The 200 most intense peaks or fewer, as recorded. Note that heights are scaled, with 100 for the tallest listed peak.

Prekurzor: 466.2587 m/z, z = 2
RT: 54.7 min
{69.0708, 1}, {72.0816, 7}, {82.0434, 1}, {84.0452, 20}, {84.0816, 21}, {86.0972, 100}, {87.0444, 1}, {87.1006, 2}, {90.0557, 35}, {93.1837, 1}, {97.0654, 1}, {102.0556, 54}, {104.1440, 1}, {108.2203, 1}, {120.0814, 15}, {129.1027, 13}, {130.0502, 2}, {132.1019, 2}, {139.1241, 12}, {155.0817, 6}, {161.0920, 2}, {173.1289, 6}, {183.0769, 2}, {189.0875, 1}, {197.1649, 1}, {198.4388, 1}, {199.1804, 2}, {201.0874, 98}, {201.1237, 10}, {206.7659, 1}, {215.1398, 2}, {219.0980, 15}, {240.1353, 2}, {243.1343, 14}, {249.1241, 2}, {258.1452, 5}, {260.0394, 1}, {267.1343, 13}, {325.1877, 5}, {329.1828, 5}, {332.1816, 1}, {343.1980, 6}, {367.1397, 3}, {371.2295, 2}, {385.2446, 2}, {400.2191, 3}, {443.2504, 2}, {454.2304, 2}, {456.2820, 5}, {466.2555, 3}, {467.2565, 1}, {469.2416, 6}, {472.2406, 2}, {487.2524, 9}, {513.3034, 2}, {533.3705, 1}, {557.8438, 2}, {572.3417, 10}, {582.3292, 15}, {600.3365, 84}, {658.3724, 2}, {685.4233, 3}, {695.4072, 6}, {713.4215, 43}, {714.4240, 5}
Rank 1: KEAASLLEA (0.99)
Chemical formula: C40H70N10O15
Mass error: +0.7 ppm
Share of listed intensity explained: 83%
Measured neutral mass: 930.503 Da
Peak identities: 86.10 (imm. L/I); 201.09 (y2-18); 600.34 (b6); 102.06 (imm. E); 713.42 (b7); 90.06 (y1); 84.08 (imm. K-17); 84.05 (imm. E-18); 582.33 (b6-18); 219.10 (y2); 243.13 (int(LE)); 201.12 (int(SL)); 572.34 (a6); 487.25 (b5); 343.20 (int(AASL)); 695.41 (b7-18); 173.13 (int(SL-28)); 469.24 (b5-18); 258.15 (b2); 714.42 (b7 M+1); 329.18 (b3); 685.42 (a7); 400.22 (b4); 443.25 (int(SLLE)); 215.14 (int(LE-28)); 240.14 (b2-18); 385.24 (int(ASLL)); 87.10 (imm. L/I M+1); 332.18 (y3)

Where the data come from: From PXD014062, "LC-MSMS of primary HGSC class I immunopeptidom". Derived from Homo sapiens. The peptides went into the measurement without being digested by a protease. The mass spectrometer was Q Exactive HF.